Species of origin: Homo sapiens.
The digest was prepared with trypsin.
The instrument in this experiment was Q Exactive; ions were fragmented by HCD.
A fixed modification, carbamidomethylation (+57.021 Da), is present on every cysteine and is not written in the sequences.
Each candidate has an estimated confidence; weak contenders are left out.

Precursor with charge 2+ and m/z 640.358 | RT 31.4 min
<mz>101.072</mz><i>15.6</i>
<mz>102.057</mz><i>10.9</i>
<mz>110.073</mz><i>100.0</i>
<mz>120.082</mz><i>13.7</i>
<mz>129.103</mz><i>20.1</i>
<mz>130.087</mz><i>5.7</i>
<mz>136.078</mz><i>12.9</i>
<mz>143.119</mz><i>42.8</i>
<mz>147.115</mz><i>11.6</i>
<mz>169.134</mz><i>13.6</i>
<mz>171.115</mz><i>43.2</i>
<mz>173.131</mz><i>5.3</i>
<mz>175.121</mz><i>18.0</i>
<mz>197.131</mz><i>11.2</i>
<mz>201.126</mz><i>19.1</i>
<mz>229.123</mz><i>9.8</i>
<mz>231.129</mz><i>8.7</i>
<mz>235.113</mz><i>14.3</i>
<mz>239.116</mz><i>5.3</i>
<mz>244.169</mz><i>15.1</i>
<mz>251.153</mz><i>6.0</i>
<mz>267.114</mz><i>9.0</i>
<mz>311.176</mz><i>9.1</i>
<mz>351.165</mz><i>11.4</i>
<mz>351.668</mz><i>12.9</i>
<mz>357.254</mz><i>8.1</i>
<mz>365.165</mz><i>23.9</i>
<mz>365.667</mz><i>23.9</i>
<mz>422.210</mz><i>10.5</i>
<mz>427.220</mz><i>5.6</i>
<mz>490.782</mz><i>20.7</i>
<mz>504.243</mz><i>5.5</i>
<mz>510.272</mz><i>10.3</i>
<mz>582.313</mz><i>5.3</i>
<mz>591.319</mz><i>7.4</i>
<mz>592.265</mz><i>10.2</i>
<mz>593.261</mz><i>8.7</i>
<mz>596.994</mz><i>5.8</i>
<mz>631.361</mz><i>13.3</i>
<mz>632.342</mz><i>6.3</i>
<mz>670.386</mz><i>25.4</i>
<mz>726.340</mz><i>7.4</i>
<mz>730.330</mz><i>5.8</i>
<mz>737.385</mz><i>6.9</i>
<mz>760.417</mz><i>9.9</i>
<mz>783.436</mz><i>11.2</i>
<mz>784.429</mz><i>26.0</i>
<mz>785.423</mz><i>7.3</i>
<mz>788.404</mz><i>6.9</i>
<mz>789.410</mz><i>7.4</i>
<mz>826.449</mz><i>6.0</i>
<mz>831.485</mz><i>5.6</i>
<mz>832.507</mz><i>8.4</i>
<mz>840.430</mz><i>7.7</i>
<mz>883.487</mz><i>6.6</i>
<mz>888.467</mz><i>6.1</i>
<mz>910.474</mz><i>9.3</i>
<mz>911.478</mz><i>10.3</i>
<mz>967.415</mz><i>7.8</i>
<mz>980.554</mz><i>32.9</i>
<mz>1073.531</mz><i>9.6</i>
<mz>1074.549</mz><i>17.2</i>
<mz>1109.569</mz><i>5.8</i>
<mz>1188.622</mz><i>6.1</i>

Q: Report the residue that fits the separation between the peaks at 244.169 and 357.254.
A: Observed difference: 113.085. Matching residue: leucine or isoleucine (L/I). Residue mass: 113.084.

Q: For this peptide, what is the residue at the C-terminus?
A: K, that is, lysine.

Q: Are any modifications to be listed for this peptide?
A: No, there is none to report.

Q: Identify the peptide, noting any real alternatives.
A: AVEPVNPSELPK
Estimated confidence: 99%

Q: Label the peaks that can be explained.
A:
Imm-E	102.06
y1-H2O	129.10
y1-NH3	130.09
a2	143.12
y1	147.12
b2	171.12
y2	244.17
internal PVN	311.18
y3	357.25
y9++	490.78
y6	670.39
y7	784.43
y9	980.55